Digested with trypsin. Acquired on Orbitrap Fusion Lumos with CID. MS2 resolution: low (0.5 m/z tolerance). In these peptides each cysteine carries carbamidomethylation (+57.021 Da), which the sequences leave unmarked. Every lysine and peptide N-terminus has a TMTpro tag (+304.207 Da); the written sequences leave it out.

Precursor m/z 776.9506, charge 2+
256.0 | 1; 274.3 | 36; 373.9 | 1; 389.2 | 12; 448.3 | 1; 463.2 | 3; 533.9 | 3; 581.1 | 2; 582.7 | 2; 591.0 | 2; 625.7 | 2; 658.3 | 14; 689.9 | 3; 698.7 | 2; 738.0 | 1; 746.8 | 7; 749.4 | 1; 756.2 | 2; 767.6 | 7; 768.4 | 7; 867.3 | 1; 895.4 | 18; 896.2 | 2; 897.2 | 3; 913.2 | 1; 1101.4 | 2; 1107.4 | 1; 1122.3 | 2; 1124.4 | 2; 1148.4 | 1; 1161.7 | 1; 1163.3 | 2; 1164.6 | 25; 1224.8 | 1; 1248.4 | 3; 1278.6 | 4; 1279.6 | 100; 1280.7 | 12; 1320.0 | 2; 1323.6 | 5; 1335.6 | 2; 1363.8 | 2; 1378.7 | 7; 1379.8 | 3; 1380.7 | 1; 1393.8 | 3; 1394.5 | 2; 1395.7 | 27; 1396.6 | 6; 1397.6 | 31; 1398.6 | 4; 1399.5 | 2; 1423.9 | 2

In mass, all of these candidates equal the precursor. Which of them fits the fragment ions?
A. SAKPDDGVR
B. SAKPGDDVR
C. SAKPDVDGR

Answer B: SAKPGDDVR. The counts of b and y ions that match are 10 for A, 12 for B and 8 for C.

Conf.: firm
Annotation:
274.3,y_2
389.2,y_3
463.2,b_2
581.1,y_8²⁺
658.3,y_6
689.9,b_8²⁺
895.4,b_3
896.2,b_3+i
1164.6,b_6
1279.6,b_7
1280.7,b_7+i
1378.7,b_8
1379.8,b_8+i